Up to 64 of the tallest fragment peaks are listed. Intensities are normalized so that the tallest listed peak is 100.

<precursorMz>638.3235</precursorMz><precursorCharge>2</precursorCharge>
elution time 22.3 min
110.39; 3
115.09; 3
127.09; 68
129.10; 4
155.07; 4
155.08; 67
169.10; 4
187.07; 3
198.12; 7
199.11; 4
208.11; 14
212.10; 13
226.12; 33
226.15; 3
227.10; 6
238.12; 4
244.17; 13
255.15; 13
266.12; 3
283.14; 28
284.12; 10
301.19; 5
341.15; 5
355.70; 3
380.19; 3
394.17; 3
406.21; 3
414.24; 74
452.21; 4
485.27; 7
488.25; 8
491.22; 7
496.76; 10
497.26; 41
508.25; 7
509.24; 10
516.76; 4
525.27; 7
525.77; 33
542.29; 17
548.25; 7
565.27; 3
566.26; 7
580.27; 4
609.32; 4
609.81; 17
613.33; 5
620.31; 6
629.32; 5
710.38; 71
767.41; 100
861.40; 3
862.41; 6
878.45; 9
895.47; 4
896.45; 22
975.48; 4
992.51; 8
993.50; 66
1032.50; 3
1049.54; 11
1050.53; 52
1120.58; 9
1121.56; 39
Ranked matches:
#1 GPAGPQ[Deamidated]GPSGAPGPK | 0.99
Calculated monoisotopic mass: 1274.6255 Da
Mass error: +5.4 ppm
Matched intensity: 78%
Bonds covered: 10 of 14
From protein: Collagen type I alpha 1 chain (COL1A1, G1KDW3)
Residues: 402-416
Species: Anolis carolinensis
Residues the ladder does not order: S9-P12, P14-K15
Peaks accounted for: 127.09 a2; 129.10 y1-H2O; 155.08 b2; 169.10 int. PA; 187.07 int. Q[Deamidated]G; 198.12 a3; 199.11 int. PQ[Deamidated]-CO; 208.11 b3-H2O; 226.12 b3; 227.10 int. PQ[Deamidated]; 244.17 y2; 255.15 a4; 283.14 b4; 301.19 y3; 341.15 int. GPQ[Deamidated]G; 355.70 y8 2+; 380.19 b5; 452.21 int. PAGPQ[Deamidated]; 488.25 y11-H2O 2+; 491.22 b6-H2O; 497.26 y11 2+; 509.24 b6; 516.76 y12-H2O 2+; 525.77 y12 2+; 548.25 b7-H2O; 566.26 b7; 609.81 y14 2+; 613.33 y7; 629.32 precursor-H2O 2+; 710.38 y8; 767.41 y9; 878.45 y10-H2O; 896.45 y10; 975.48 y11-H2O; 993.50 y11; 1032.50 y12-H2O; 1050.53 y12; 1121.56 y13

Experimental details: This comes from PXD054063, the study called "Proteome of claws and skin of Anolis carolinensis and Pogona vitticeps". The study covers Anolis carolinensis and Pogona vitticeps. The sample: material: back skin. Proteolytic enzyme: trypsin. For these measurements the instrument was Orbitrap Exploris 480 and fragmentation was done by HCD.